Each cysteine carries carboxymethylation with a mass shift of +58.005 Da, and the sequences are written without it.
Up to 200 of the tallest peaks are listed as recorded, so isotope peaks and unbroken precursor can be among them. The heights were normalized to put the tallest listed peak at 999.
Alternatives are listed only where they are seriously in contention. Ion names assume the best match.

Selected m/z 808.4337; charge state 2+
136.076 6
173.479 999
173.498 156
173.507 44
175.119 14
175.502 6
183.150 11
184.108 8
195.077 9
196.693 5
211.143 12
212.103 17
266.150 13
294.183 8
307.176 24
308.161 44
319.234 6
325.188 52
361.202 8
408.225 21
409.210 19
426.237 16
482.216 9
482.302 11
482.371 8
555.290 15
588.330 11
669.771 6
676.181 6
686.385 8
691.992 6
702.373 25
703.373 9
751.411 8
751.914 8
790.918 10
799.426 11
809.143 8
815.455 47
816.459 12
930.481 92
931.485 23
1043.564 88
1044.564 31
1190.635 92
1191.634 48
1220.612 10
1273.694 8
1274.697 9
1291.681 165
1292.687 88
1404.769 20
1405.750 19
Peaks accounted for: y1 = 175.12 | a2 = 184.11 | b2-NH3 = 195.08 | b2 = 212.10 | b3-H2O = 307.18 | b3-NH3 = 308.16 | b3 = 325.19 | y2 = 361.20 | y6++ = 408.23 | b4-NH3 = 409.21 | b4 = 426.24 | b5-H2O = 555.29 | y4 = 588.33 | b6 = 686.39 | y5 = 702.37 | y5 iso1 = 703.37 | y12++ = 751.41 | y12++ iso1 = 751.91 | precursor-H2O++ = 799.43 | y6 = 815.46 | y6 iso1 = 816.46 | y7 = 930.48 | y7 iso1 = 931.49 | y8 = 1043.56 | y8 iso1 = 1044.56 | y9 = 1190.64 | y9 iso1 = 1191.63 | y10 = 1291.68 | y10 iso1 = 1292.69 | y11 = 1404.77
Peptide call: NPITFLDLNNLWR (confident, 99%)
Calculated monoisotopic mass: 1614.8518 Da; Precursor error: +0.6 ppm; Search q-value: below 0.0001; Observed mass: 1614.853 Da

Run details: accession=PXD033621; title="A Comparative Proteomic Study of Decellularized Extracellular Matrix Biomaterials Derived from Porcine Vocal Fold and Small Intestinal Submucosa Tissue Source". Sample: Sus scrofa. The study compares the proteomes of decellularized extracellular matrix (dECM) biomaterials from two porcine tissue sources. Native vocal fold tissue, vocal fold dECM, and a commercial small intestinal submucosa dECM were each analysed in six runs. Sample details: material: vocal fold; treatment: native (not decellularized). Peptides were produced with trypsin as the protease. The instrument used was Orbitrap Fusion.